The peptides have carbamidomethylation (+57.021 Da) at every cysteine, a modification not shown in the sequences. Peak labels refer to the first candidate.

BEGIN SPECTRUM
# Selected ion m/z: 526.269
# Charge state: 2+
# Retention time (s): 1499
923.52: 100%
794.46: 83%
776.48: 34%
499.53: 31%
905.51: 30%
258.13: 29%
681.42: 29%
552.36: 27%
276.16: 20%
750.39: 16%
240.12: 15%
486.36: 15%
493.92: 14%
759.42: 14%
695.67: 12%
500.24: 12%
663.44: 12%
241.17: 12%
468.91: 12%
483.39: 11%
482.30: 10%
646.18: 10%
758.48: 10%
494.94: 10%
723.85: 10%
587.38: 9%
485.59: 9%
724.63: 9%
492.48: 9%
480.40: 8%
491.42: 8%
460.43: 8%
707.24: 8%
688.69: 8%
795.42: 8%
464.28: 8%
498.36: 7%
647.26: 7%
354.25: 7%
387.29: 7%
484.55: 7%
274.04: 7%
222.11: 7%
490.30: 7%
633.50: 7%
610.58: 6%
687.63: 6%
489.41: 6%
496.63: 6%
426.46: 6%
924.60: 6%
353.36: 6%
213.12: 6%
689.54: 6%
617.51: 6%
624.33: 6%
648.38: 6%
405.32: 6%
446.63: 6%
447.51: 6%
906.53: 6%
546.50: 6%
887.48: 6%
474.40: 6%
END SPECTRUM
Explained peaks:
276.16: y2
405.32: y3
552.36: y4
681.42: y5
794.46: y6
923.52: y7
258.13: b2
500.24: b4
776.48: b6
905.51: b7
387.29: y3-H2O
240.12: b2-H2O
353.36: b3-H2O
354.25: b3-NH3
482.30: b4-H2O
483.39: b4-NH3
758.48: b6-H2O
759.42: b6-NH3
887.48: b7-H2O
795.42: y6 isotope
924.60: y7 isotope
Candidate: KEIEFEEK (0.99)
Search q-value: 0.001

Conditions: The protease used was trypsin. Fragment masses are of low resolution, good to about 0.5 m/z.